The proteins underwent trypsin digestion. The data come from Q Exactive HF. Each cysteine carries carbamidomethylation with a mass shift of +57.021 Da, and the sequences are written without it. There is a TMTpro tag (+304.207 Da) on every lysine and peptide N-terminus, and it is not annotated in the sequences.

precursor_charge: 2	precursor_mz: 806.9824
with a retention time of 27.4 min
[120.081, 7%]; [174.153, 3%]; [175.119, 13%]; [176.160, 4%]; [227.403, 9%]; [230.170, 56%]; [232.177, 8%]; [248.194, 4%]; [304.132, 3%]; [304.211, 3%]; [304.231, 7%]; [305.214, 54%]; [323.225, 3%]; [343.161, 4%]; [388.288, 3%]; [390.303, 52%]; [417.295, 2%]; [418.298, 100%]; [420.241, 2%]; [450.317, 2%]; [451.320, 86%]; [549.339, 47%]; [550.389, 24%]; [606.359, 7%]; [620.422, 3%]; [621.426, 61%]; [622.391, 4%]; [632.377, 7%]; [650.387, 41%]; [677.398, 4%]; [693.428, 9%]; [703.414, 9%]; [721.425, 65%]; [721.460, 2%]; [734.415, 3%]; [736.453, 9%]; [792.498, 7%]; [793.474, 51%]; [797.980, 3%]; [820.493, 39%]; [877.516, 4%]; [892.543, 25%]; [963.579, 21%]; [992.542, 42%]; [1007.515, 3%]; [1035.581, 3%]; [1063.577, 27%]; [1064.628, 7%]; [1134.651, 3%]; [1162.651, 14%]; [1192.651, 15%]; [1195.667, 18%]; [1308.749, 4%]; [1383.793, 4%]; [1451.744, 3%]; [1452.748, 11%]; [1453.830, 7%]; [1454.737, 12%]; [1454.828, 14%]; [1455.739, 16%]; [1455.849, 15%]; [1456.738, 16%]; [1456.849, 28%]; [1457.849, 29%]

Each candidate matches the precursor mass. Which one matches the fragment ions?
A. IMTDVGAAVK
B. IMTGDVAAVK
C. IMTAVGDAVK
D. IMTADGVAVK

IMTAVGDAVK, candidate C. Looking at matched b and y ions, we get 12 for A, 12 for B, 18 for C and 14 for D.

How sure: 99%
Ions assigned: int. MTA = 304.132 | cleaved tag = 305.214 | int. AVGD = 343.161 | a1+ = 390.303 | b1+ = 418.298 | y1+ = 451.320 | b2+ = 549.339 | y2+ = 550.389 | y3+ = 621.426 | a3+ = 622.391 | b3-H2O+ = 632.377 | b3+ = 650.387 | a4+ = 693.428 | b4-H2O+ = 703.414 | b4+ = 721.425 | y4+ = 736.453 | a5+ = 792.498 | y5+ = 793.474 | p-H2O++ = 797.980 | b5+ = 820.493 | b6+ = 877.516 | y6+ = 892.543 | y7+ = 963.579 | b7+ = 992.542 | a8+ = 1035.581 | b8+ = 1063.577 | y8+ = 1064.628 | a9+ = 1134.651 | b9+ = 1162.651 | y9+ = 1195.667